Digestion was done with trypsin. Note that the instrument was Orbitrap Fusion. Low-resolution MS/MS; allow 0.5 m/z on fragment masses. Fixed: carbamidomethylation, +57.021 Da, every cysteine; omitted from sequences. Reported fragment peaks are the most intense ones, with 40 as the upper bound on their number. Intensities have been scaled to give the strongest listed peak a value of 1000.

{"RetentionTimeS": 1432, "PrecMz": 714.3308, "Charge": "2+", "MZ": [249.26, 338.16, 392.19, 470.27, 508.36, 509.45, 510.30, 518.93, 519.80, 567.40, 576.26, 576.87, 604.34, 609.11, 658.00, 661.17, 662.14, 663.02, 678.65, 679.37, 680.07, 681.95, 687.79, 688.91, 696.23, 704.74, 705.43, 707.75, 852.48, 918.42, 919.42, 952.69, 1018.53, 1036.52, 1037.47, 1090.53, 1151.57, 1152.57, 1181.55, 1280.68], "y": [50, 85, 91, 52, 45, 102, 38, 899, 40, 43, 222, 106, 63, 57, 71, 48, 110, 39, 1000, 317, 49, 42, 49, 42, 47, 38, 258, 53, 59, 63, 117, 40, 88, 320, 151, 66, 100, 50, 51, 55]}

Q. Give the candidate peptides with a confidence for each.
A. LYDPSFTHEYR (0.99)

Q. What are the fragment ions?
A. 518.93 is y(8)++; 1036.52 is y(8)+; 576.26 is b(5)+; 1037.47 is y(8)+ isotope; 1151.57 is y(9)+; 392.19 is b(3)+; 1018.53 is y(8)-H2O+; 338.16 is y(2)+; 658.00 is y(10)++; 1090.53 is b(9)+; 604.34 is y(4)+; 852.48 is y(6)+; 470.27 is y(7)++; 249.26 is a(2)+; 1152.57 is y(9)+ isotope; 567.40 is y(9)-H2O++

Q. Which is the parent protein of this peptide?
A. Precorrin-4 C(11)-methyltransferase (cobM, A0AAC9QUW2), residues 239 to 249; it is shared, with other genes numbering 1.

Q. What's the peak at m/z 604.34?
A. The peak at m/z 604.34 comes from y(4)+, that is, the last 4 residues (HEYR), charge 1+.

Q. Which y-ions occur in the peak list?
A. y2, y4, y6, y7, y8, y9 and y10.

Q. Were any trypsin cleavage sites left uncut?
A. No site was missed.